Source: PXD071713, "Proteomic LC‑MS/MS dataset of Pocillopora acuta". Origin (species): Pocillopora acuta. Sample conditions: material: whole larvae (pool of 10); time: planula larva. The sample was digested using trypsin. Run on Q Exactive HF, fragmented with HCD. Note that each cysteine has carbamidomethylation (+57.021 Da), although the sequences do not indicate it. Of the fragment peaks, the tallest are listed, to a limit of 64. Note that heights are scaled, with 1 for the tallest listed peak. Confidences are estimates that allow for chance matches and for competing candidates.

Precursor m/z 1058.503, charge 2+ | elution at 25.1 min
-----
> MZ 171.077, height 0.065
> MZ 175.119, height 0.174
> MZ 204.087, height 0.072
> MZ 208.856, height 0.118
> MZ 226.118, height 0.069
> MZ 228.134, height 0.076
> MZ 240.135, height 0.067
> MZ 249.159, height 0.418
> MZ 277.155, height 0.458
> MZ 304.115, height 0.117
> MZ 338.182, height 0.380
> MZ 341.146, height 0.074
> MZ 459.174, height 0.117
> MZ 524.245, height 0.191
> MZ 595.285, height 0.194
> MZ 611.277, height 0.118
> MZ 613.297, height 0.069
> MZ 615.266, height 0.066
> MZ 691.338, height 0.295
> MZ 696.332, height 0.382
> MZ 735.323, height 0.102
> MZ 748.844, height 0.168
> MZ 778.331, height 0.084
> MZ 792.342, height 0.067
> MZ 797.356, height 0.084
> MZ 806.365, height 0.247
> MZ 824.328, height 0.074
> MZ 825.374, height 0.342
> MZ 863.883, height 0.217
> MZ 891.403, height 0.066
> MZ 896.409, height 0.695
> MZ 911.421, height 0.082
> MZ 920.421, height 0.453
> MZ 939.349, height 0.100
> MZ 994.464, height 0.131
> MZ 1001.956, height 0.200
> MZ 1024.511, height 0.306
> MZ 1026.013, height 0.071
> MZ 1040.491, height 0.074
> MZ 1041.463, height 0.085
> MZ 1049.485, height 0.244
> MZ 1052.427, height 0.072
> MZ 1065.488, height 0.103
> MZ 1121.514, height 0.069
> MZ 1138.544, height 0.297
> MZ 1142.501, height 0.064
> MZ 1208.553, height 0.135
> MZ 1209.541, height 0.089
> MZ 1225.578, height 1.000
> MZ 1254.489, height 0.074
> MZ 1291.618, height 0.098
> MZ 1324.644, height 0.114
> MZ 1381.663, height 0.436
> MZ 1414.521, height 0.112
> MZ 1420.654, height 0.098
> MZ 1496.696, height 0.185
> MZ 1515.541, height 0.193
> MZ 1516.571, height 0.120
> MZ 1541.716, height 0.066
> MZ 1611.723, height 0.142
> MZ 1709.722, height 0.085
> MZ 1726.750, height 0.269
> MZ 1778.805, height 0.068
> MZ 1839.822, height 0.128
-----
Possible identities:
1. LYLDDDGVSNKAETAGEYR (strong, 90%)
PTMs: none | Molecular formula: C90H138N24O35 | Calculated mass: 2114.9756 Da | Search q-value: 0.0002 | Order not fixed by the main ion series: G16-E17
Assigned peaks:
* 1225.578 = y11
* 896.409 = y8
* 277.155 = b2
* 920.421 = y17++
* 1381.663 = y13
* 249.159 = a2
* 696.332 = y6
* 338.182 = y2
* 825.374 = y7
* 1024.511 = y9
* 1138.544 = y10
* 691.338 = y13++
* 1726.750 = y16
* 806.365 = y15++
* 1049.485 = precursor-H2O++
* 863.883 = y16++
* 1001.956 = y18++
* 595.285 = y5
* 524.245 = y4
* 1496.696 = y14
* 175.119 = y1
* 748.844 = y14++
* 1611.723 = y15
* 1208.553 = y11-NH3
* 1839.822 = y17
* 459.174 = int(LDDD)
* 1324.644 = y12
* 735.323 = b6
* 1420.654 = b13
* 1291.618 = b12
* 1709.722 = y16-NH3
* 797.356 = y15-H2O++
* 911.421 = y17-H2O++
* 613.297 = y11++
* 1121.514 = y10-NH3
* 1778.805 = b17
* 792.342 = b7
* 891.403 = b8